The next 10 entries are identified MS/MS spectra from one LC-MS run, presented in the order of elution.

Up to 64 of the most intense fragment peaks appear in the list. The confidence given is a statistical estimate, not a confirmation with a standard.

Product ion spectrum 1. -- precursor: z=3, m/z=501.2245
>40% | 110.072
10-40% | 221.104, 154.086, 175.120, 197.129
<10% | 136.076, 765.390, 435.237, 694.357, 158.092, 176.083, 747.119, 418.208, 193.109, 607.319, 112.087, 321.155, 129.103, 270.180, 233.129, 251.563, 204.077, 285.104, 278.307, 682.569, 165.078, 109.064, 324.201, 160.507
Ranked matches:
* M(+15.99)HGGSHNASTAPYR (90%)
Formula: C61H92N22O21S | Error: -0.8 ppm | Residues the ladder does not order: M1-H2, G3-N7, T10-A11, P12-Y13
Marked peaks:
y1 175.120
y3 435.237
y5 607.319
y6 694.357
y7 765.390
b2 285.104
y1-NH3 158.092
y2-NH3 321.155
y3-NH3 418.208
b2-CH4SO 221.104
immonium H 110.072
immonium R-NH3 112.087
immonium Y 136.076

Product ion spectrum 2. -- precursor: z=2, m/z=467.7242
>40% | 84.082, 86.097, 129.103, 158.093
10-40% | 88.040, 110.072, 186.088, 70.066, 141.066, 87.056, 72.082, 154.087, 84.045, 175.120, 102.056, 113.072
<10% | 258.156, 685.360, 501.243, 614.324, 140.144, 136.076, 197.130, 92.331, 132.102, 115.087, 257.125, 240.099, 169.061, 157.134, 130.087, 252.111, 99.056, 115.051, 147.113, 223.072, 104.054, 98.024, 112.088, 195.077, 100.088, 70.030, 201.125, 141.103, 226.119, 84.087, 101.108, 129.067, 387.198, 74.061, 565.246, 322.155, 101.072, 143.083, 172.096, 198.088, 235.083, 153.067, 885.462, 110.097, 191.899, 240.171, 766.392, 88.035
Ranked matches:
* NAALNEM(+15.99)R (98%)
Formula: C36H63N13O14S | Error: +0.0 ppm | Residues the ladder does not order: N1-A2, N5-E6
Marked peaks:
y1 175.120
y2 322.155
y4 565.246
b2 186.088
b3 257.125
y2-CH4SO 258.156
y3-CH4SO 387.198
y4-CH4SO 501.243
y5-CH4SO 614.324
b2-NH3 169.061
b3-NH3 240.099
a1 87.056
a2 158.093
immonium E-H2O 84.045
immonium L/I 86.097
immonium E 102.056
immonium M 104.054
immonium R-NH3 112.088

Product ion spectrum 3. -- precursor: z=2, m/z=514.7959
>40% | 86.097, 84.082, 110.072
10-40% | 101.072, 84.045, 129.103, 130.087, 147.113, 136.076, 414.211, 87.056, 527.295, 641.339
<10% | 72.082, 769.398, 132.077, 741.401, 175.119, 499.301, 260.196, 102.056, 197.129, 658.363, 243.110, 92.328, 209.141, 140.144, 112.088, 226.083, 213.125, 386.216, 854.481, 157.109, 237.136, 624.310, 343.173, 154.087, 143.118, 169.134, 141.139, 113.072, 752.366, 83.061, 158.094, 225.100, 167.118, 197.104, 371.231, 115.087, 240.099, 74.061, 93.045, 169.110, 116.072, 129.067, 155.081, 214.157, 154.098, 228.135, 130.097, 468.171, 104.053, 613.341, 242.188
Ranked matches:
* RGEAINQLK (99%)
Formula: C43H77N15O14 | Error: -0.2 ppm | Residues the ladder does not order: R1-E3
Marked peaks:
y1 147.113
y2 260.196
b3 343.173
b4 414.211
b5 527.295
b6 641.339
b7 769.398
y1-H2O 129.103
y1-NH3 130.087
y2-H2O 242.188
y3-NH3 371.231
y8-H2O 854.481
b2-NH3 197.104
b6-NH3 624.310
b7-NH3 752.366
a4 386.216
a5 499.301
a6 613.341
a7 741.401
immonium E-H2O 84.045
immonium K-NH3 84.082
immonium L/I 86.097
immonium N 87.056
immonium Q 101.072
immonium E 102.056
immonium R-NH3 112.088

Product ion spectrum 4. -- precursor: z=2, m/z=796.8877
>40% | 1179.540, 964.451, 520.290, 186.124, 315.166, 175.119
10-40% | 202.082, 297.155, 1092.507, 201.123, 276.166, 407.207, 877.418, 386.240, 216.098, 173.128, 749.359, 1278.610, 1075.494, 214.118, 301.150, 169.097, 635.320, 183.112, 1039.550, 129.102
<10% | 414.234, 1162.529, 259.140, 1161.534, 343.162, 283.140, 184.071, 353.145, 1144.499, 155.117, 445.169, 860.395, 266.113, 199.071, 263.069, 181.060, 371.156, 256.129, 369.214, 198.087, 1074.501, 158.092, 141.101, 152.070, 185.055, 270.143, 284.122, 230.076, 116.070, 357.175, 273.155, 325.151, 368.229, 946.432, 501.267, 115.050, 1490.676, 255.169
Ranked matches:
* LSNVSQSQNDLMTR (99%)
Formula: C63H109N21O25S | Error: -1.0 ppm | Residues the ladder does not order: L1-S2
Marked peaks:
y1 175.119
y2 276.166
y3 407.207
y4 520.290
y5 635.320
y6 749.359
y7 877.418
y8 964.451
y9 1092.507
y10 1179.540
y11 1278.610
b2 201.123
b3 315.166
b4 414.234
b5 501.267
y1-NH3 158.092
y2-NH3 259.140
y7-NH3 860.395
y8-H2O 946.432
y9-H2O 1074.501
y10-H2O 1161.534
b2-H2O 183.112
b3-H2O 297.155
a2 173.128
a4 386.240
internal-SN-H2O 184.071
internal-NV-CO 186.124
internal-SQ-H2O 198.087
internal-SN 202.082
internal-NV 214.118
internal-SQ 216.098
internal-ND 230.076
internal-SNV-H2O 283.140
internal-SNV 301.150
internal-NDL 343.162
internal-SQND 445.169
y10-H2O 13C 1162.529

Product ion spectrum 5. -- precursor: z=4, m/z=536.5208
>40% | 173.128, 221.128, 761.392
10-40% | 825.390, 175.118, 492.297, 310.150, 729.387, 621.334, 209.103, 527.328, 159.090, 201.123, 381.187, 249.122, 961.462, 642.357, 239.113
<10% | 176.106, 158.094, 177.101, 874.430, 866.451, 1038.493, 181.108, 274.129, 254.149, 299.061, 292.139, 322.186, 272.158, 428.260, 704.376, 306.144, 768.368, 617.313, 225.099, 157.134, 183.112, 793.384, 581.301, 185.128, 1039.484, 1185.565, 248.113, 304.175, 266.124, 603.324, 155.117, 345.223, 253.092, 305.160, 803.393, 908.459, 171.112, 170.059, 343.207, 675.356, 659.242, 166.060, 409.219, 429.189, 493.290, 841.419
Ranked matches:
* TVATHALSIFGDHSDVM(+15.99)AVR (90%)
Formula: C92H147N27O30S | Error: +0.6 ppm | Residues the ladder does not order: T1-V2, T4-A6, L7-H13, S14-M17, A18-V19
Marked peaks:
y1 175.118
y3 345.223
y7 793.384
b2 201.123
b3 272.158
b6 581.301
y1-NH3 158.094
y4-CH4SO 428.260
y5-CH4SO 527.328
y6-CH4SO 642.357
y7-CH4SO 729.387
y10-CH4SO 1038.493
y11-CH4SO 1185.565
b2-H2O 183.112
b3-H2O 254.149
a2 173.128
internal-ATH-H2O 292.139
internal-ATH 310.150
internal-ATHA 381.187
internal-VATH 409.219
Probable co-eluting peptide: TFGM(+15.99)EGLFR (2+), giving b2 249.122, b3 306.144, y2 322.186, y5 621.334, y6 768.368, y7 825.390

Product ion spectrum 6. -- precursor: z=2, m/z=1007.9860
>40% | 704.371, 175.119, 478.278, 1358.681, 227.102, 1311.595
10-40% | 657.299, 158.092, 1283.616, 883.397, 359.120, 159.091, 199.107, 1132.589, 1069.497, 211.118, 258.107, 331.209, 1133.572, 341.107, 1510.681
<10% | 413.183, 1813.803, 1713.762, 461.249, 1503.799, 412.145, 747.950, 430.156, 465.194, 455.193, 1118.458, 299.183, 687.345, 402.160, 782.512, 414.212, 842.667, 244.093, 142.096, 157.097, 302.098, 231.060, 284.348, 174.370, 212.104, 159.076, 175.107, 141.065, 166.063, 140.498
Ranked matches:
* AGDDAARPEWLEPEFGVR (99%)
Formula: C89H131N25O29 | Error: +1.5 ppm | Residues the ladder does not order: A1-D3, A6-R7, P8-E9, W10-E12, P13-E14, G16-V17
Marked peaks:
y1 175.119
y3 331.209
y4 478.278
y6 704.371
y9 1132.589
y11 1358.681
b3 244.093
b4 359.120
b5 430.156
b7 657.299
b9 883.397
b12 1311.595
y1-NH3 158.092
y4-NH3 461.249
y6-NH3 687.345
b4-H2O 341.107
b5-H2O 412.145
a5 402.160
internal-GV 157.097
internal-PE-CO 199.107
internal-PE 227.102
internal-DD 231.060
internal-DAA 258.107
internal-AAR 299.183
internal-DDA 302.098
internal-PEW 413.183
internal-DAAR 414.212
immonium W 159.091

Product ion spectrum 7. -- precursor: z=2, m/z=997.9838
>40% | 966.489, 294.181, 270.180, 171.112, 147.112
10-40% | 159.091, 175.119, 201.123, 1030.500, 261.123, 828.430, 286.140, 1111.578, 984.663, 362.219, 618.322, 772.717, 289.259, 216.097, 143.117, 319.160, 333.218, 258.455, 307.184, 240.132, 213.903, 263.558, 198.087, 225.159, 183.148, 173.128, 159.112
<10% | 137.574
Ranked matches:
* LGVLGDWSHPYLTM(+15.99)DFK (90%)
Formula: C93H135N21O26S | Error: -3.9 ppm | Residues the ladder does not order: L1-G2, L4-S8, P10-D15
Marked peaks:
y1 147.112
y2 294.181
y8 1030.500
b2 171.112
b3 270.180
b8 828.430
y8-CH4SO 966.489
a2 143.117
internal-PY 261.123
internal-LGD 286.140
immonium W 159.091

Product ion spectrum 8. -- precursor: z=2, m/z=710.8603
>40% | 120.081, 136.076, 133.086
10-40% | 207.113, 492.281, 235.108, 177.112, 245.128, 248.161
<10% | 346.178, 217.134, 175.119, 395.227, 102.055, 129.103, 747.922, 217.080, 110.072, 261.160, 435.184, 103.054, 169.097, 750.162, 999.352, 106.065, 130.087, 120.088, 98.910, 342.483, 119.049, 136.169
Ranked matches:
* YAFSEIFAPFTK (90%)
Formula: C71H97N13O18 | Error: -1.0 ppm | Residues the ladder does not order: Y1-A2, F3-A8, T11-K12
Marked peaks:
y2 248.161
y3 395.227
y4 492.281
b2 235.108
y1-H2O 129.103
y1-NH3 130.087
a2 207.113
internal-AP 169.097
internal-SE 217.080
internal-PF-CO 217.134
internal-PF 245.128
internal-IF 261.160
internal-PFT 346.178
immonium E 102.055
immonium F 120.081
immonium Y 136.076

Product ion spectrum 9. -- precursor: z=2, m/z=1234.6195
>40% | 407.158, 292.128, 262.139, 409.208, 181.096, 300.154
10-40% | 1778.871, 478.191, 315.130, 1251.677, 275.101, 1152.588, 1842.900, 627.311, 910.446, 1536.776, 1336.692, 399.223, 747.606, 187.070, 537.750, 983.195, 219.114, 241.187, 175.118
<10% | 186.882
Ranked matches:
* YQDALVELAELREPVDAFFDK (90%)
Formula: C113H170N26O36 | Error: -1.1 ppm | Residues the ladder does not order: Y1-Q2, L5-V6, E7-L8, A9-E10, L11-D16, A17-F18, D20-K21
Marked peaks:
y2 262.139
y3 409.208
y5 627.311
y11 1336.692
y13 1536.776
y15 1778.871
b2 292.128
b3 407.158
b4 478.191
b2-NH3 275.101
internal-DA 187.070
internal-AF 219.114
internal-DAL 300.154
internal-QDA 315.130
internal-DALV 399.223

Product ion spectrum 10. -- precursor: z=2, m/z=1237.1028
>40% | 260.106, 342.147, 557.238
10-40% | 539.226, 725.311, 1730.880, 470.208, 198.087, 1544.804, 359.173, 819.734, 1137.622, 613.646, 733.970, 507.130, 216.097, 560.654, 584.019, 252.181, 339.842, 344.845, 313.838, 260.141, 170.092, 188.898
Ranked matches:
* (-17.03)-QVMQSWADAEWFLNRPALAEK (90%)
Formula: C113H165N29O32S | Error: +0.6 ppm | Residues the ladder does not order: Q1-M3, A7-K21
Marked peaks:
y15 1730.880
b3 342.147
b4 470.208
b5 557.238
b5-H2O 539.226
b6-H2O 725.311
internal-QS-H2O 198.087
internal-QS 216.097
internal-MQ 260.106
internal-VMQ 359.173

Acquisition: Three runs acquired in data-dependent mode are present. Proteins were proteolysed with trypsin. Spectra were acquired by HCD fragmentation.